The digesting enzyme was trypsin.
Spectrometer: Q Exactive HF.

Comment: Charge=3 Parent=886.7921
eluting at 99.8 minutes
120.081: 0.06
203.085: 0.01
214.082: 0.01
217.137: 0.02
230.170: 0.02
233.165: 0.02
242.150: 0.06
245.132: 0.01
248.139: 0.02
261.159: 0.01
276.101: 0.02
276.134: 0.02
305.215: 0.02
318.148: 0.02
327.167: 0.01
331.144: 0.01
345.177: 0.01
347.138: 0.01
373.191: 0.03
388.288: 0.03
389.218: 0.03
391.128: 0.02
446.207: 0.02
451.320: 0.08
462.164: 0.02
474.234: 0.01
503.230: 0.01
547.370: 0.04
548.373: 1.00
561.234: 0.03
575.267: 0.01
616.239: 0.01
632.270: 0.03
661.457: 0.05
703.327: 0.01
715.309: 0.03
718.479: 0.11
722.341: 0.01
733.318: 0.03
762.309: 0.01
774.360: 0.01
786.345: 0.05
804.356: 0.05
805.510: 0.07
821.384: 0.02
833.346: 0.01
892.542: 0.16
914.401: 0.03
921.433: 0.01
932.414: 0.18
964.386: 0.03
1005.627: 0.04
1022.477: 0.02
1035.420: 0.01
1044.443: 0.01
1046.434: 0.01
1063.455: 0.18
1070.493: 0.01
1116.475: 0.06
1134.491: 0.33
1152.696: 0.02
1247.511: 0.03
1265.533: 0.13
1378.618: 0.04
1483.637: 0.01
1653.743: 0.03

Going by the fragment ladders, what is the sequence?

In neutral form, the 3+ precursor at m/z 886.7921 has a mass of 2657.354 Da.

y series, C-terminal end first, starting from the mass of water plus a proton (19.018):
y1 451.320: +432.302 = K(+304.21)
y2 548.373: +97.053 = P
y3 661.457: +113.084 = L/I
y4 718.479: +57.022 = G
y5 805.510: +87.031 = S
y6 892.542: +87.032 = S
y7 1005.627: +113.085 = L/I
y8 1152.696: +147.069 = F
Last y ion to whole peptide (MH+): 1505.67 = an unassigned stretch

b-ion ladder, read starting at the N-terminus, from a single proton (1.007):
b? 318.148: +317.141 = an unassigned stretch
b? 446.207: +128.059 = Q
b? 561.234: +115.027 = D
b? 632.270: +71.036 = A
b? 733.318: +101.048 = T
b? 804.356: +71.038 = A
b? 932.414: +128.058 = Q
b? 1063.455: +131.041 = M
b? 1134.491: +71.036 = A
b? 1265.533: +131.042 = M
b? 1378.618: +113.085 = L/I
b? 1653.743: +275.125 = a gap consistent with F + Q

The complement of y 1152.696 lies 128.06 from b 1378.618: Q

That gives [gap 317.141]QDATAQMAMLQFLSSGLPK[TMTpro]; these steps do not settle the rest. Mass does not tell L from I, so L stands for either.

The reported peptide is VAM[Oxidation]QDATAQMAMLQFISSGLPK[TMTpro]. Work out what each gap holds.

317.141 Da is VAM[Oxidation], whose residues add up to 317.141.
The whole peptide comes to 2657.355 Da, against 2657.354 measured.

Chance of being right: 99%
Matched peaks: 451.32: y(1), 548.37: y(2), 661.46: y(3), 718.48: y(4), 805.51: y(5), 892.54: y(6), 1005.63: y(7), 1152.70: y(8), 318.15: b(3), 446.21: b(4), 561.23: b(5), 632.27: b(6), 733.32: b(7), 804.36: b(8), 932.41: b(9), 1063.46: b(10), 1134.49: b(11), 1265.53: b(12), 1378.62: b(13), 1653.74: b(15), 715.31: b(7)-18, 786.35: b(8)-18, 914.40: b(9)-18, 1046.43: b(10)-17, 1070.49: b(11)-64, 1116.48: b(11)-18, 1247.51: b(12)-18, 203.09: int. MA, 217.14: int. ML-28, 233.17: int. FI-28, 242.15: int. LQ, 245.13: int. ML, 248.14: int. QF-28, 261.16: int. FI, 276.10: int. M[Oxidation]Q, 276.13: int. QF, 331.14: int. AQM, 345.18: int. ISSG, 347.14: int. AM[Oxidation]Q, 373.19: int. MLQ, 389.22: int. LQF, 391.13: int. M[Oxidation]QD, 462.16: int. AM[Oxidation]QD, 120.08: imm F, 305.22: intact tag